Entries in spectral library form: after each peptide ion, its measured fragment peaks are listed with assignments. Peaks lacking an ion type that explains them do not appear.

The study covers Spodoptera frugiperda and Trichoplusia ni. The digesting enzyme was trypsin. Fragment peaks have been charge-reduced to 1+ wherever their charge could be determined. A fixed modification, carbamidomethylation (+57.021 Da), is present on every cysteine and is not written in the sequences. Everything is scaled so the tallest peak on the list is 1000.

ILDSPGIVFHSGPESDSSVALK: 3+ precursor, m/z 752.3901
> (110.0715,109) imm H
> (120.0804,49) imm F
> (129.1022,161) y1-H2O
> (130.0863,107) y1-NH3
> (147.1127,229) y1
> (155.0814,112) int PG
> (199.1804,1000) a2
> (203.0660,101) int DS
> (227.1752,349) b2
> (229.1180,60) int LD
> (242.1132,43) int SPG
> (257.1395,36) int FH-CO
> (260.1967,167) y2
> (268.1649,159) int PGI
> (285.1344,68) int FH
> (298.1398,39) int LDS-H2O
> (316.1499,66) int LDS
> (331.2335,191) y3
> (342.2011,185) b3
> (355.1990,44) int SPGI
> (357.1396,85) int DSPG
> (367.2341,86) int PGIV
> (384.2046,53) int VFH
> (430.3016,36) y4
> (514.3036,41) int PGIVF
> (604.3672,99) y6
> (651.3636,55) int PGIVFH
> (806.4234,70) y8
> (1032.5225,104) y10
> (1089.5406,194) y11
> (1176.5728,276) y12
> (1295.6227,58) y13-H2O
> (1313.6299,312) y13
> (1460.6990,206) y14
> (1559.7677,146) y15
> (1729.8724,64) y17
> (1808.9077,45) y18-H2O
> (1826.9246,317) y18
> (1913.9575,110) y19
> (2010.9763,51) y20-H2O
> (2028.9823,129) y20
> (2142.0720,55) y21
ID confidence: confident